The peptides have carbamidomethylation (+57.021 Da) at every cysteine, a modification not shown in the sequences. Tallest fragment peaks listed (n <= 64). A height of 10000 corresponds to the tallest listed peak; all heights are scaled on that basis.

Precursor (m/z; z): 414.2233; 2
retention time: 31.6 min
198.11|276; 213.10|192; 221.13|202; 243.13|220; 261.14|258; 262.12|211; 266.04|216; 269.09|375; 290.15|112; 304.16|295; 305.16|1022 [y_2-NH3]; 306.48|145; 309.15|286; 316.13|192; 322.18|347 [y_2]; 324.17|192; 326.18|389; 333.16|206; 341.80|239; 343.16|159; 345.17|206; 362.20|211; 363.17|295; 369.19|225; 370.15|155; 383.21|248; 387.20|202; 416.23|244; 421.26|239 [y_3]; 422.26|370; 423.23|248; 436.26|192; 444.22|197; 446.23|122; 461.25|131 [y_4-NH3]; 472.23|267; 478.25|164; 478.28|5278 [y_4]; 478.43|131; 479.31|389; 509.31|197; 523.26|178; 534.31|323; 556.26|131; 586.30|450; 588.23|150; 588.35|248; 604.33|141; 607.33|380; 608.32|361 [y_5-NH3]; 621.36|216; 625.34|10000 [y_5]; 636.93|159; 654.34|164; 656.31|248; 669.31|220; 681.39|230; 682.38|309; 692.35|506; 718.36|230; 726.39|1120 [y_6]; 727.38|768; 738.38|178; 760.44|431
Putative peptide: TTFGVFR
Confidence: very high
Mods: none
Chemical formula: C39H58N10O10
Calculated monoisotopic mass: 826.4337 Da
Error: -2.0 ppm
Share of listed intensity explained: 57%
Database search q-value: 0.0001
Source protein: Methylcrotonyl-CoA carboxylase carboxyl transferase subunit (CCNA_02252, A0A0H3CBL1)
Location: 523-529
Protein's organism: Caulobacter vibrioides
Measured neutral mass: 826.432 Da
Specificity: one end was not made by the enzyme

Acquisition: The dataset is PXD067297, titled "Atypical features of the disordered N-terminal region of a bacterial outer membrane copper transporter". Organism of origin: Caulobacter vibrioides NA1000. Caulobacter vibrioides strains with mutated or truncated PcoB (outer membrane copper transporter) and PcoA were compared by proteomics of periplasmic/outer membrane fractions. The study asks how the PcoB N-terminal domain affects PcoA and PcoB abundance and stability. Sample conditions: strain: NA1000; medium: PYE. Enzyme: trypsin. Which instrument? timsTOF Pro.